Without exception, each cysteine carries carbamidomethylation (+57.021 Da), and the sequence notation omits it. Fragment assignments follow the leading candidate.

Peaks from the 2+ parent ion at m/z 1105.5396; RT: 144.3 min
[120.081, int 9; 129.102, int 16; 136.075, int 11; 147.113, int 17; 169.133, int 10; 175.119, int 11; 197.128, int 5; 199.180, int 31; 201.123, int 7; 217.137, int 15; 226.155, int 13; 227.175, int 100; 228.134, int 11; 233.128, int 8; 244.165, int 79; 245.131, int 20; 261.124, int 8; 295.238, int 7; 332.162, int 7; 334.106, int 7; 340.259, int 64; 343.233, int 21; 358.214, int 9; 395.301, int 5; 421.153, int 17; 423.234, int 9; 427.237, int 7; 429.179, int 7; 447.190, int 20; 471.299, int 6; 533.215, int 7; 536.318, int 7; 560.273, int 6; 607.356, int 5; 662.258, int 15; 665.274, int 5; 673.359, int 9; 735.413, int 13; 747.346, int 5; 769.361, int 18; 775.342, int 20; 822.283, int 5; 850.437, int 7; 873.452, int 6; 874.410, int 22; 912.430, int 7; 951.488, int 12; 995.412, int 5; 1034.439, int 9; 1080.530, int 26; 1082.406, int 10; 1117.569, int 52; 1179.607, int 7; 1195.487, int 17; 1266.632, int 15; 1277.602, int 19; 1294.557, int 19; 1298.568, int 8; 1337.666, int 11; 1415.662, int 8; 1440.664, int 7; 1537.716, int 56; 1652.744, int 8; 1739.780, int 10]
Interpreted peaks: imm F (120.081) | y1-H2O+ (129.102) | y1+ (147.113) | int. VP-CO (169.133) | int. VP (197.128) | a2+ (199.180) | int. LM-CO (217.137) | y2-H2O+ (226.155) | b2+ (227.175) | int. P(+15.99)F-CO (233.128) | y2+ (244.165) | int. LM (245.131) | int. P(+15.99)F (261.124) | int. LMS (332.162) | int. MSD (334.106) | b3+ (340.259) | y3+ (343.233) | int. LLM (358.214) | int. P(+15.99)FC (421.153) | int. LMSD (447.190) | b4+ (471.299) | int. PFCQ (533.215) | int. PFCQE (662.258) | int. P(+15.99)FCPF (665.274) | b6+ (673.359) | y12++ (769.361) | int. PFCQEI (775.342) | y7+ (873.452) | y9+ (1117.569) | y10+ (1277.602) | y12+ (1537.716) | y13+ (1652.744) | y14+ (1739.780)
Putative peptide: ILLMSDP(+15.99)FCPFCQEIVPK, 0.99
Formula: C100H156N22O28S3; Matched intensity: 70%; Precursor neutral mass: 2209.065 Da; Residues whose order the peaks leave open: P7-F8, P10-F11, C12-I15

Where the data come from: Sample details: organism: microbial mat metagenome (Epsilon- and Gammaproteobacteria); material: filamentous microbial biofilm; setting: shallow-water marine gas vent, about 3 m depth; extract: total protein, Laemmli buffer and urea, in-gel trypsin digest; method: label-free nanoLC-MS/MS, C18, Q Exactive HF, data-dependent acquisition. The digesting enzyme was trypsin.